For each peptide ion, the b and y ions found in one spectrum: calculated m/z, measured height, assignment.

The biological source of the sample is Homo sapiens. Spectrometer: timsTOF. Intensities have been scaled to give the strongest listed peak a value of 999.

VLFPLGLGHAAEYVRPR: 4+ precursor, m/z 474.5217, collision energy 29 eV
345.706 869 y_5 2+
481.264 764 y_8 2+
527.341 930 y_4
578.305 999 y_10 2+
663.357 608 y_12 2+
690.405 504 y_5
719.899 443 y_13 2+
768.426 712 y_14 2+
890.484 174 y_7

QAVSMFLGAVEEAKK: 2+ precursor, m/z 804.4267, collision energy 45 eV
299.171 999 b_3
346.245 685 y_3
386.203 593 b_4
475.287 349 y_4
517.244 941 b_5
604.330 685 y_5
664.312 941 b_6
703.398 732 y_6
774.436 941 y_7
831.457 755 y_8
944.541 488 y_9
1004.523 383 b_10
1091.609 581 y_10
1222.650 883 y_11
1309.682 105 y_12

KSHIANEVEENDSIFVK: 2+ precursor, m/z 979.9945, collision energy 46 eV
353.193 421 b_3
780.400 819 b_7
822.436 999 y_7
951.478 409 y_8
1008.511 831 b_9
1179.589 759 y_10
1493.712 421 y_13

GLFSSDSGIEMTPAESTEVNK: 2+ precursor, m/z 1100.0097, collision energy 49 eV
677.346 359 y_6
694.304 228 b_7
751.326 543 b_8
864.410 324 b_9
974.479 561 y_9
993.452 324 b_10
1075.527 999 y_10
1124.493 403 b_11
1206.567 263 y_11
1225.541 430 b_12

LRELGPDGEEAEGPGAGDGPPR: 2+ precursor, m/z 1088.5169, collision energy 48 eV
426.246 799 y_4
512.319 716 b_4
781.420 366 b_7
1096.527 616 b_10
1395.614 999 y_15

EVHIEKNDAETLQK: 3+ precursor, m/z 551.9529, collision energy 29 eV
240.134 354 b_4 2+
366.177 410 b_3
388.255 608 y_3
479.261 490 b_4
588.299 999 y_10 2+
608.304 397 b_5
618.346 496 y_5
644.841 490 y_11 2+
689.383 335 y_6
713.370 416 y_12 2+
736.399 310 b_6
804.410 447 y_7

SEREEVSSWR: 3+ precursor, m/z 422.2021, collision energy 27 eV
251.616 198 b_4 2+
361.198 75 y_2
373.183 120 b_3
448.230 77 y_3
502.226 130 b_4
524.762 220 y_8 2+
535.262 999 y_4
589.283 94 y_9 2+
631.268 477 b_5
634.331 100 y_5
730.337 314 b_6
817.369 94 b_7

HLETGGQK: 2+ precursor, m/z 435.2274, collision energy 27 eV
251.150 999 b_2
332.193 773 y_3
380.193 247 b_3
389.214 113 y_4
481.241 608 b_4
490.262 566 y_5
538.262 628 b_5
595.283 463 b_6
619.305 649 y_6
723.342 906 b_7
732.389 958 y_7

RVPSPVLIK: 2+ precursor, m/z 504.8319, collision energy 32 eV
260.197 183 y_2
373.281 244 y_3
440.262 516 b_4
537.314 247 b_5
569.402 362 y_5
636.383 684 b_6
656.434 218 y_6
749.467 999 b_7
753.487 258 y_7
862.551 236 b_8

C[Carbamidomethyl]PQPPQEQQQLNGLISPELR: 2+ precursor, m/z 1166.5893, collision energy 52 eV
386.149 915 b_3
514.298 859 y_4
580.255 802 b_5
601.330 732 y_5
827.499 999 y_7
837.356 549 b_7
884.520 619 y_8
1093.473 464 b_9

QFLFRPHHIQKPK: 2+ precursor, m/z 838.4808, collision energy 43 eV
372.261 937 y_3
500.319 515 y_4
536.287 999 b_4
750.462 531 y_6
926.500 983 b_7
1063.558 359 b_8
1140.675 484 y_9
1432.796 843 b_11

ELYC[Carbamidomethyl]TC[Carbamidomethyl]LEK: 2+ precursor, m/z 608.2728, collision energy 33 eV
389.239 304 y_3
549.270 618 y_4
566.228 155 b_4
650.318 497 y_5
810.348 999 y_6
827.306 110 b_6
973.412 668 y_7
1069.433 254 b_8
1086.496 127 y_8